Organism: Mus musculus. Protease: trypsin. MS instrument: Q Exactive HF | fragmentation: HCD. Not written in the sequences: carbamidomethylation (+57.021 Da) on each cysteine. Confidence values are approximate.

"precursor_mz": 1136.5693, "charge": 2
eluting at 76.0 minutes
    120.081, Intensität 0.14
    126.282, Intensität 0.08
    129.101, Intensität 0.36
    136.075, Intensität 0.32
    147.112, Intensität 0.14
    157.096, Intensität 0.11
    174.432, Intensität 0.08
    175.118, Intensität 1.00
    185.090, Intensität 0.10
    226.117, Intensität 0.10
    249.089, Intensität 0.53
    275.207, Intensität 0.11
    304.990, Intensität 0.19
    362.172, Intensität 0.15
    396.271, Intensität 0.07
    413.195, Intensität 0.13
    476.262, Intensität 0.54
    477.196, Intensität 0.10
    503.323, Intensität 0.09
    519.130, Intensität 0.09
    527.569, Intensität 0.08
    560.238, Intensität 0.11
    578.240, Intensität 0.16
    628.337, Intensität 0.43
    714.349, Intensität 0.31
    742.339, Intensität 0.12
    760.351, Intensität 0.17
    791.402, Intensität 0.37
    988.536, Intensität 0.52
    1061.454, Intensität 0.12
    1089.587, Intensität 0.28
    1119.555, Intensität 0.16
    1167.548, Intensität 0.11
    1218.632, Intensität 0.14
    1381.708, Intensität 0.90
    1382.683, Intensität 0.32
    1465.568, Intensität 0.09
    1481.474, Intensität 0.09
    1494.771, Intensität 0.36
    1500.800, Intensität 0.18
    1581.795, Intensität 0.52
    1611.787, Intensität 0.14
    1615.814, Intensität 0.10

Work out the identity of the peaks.
1381.708 (y12); 249.089 (b2); 1581.795 (y14); 988.536 (y9); 791.402 (y14++); 1494.771 (y13); 129.101 (y1-H2O); 136.075 (immonium Y); 1089.587 (y10); 760.351 (b7-H2O); 1119.555 (b10-CH4SO); 578.240 (b5); 362.172 (b3); 147.112 (y1); 1218.632 (y11); 275.207 (y2); 560.238 (b5-H2O); 477.196 (b4); 185.090 (b2-CH4SO); 503.323 (y4)

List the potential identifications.
#1 M[+15.9949]TLDTLSIYETPSMGLLDKK: 99%

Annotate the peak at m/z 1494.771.
The signal at m/z 1494.771 corresponds to y13, namely the last 13 residues (IYETPSMGLLDKK), charge 1+.

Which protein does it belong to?
Eukaryotic translation initiation factor 3 subunit B (Eif3b, Q8JZQ9), residues 430 to 449.

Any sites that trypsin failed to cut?
The sequence shows 1: after K19.

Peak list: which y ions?
y1, y2, y4, y9, y10, y11, y12, y13 and y14.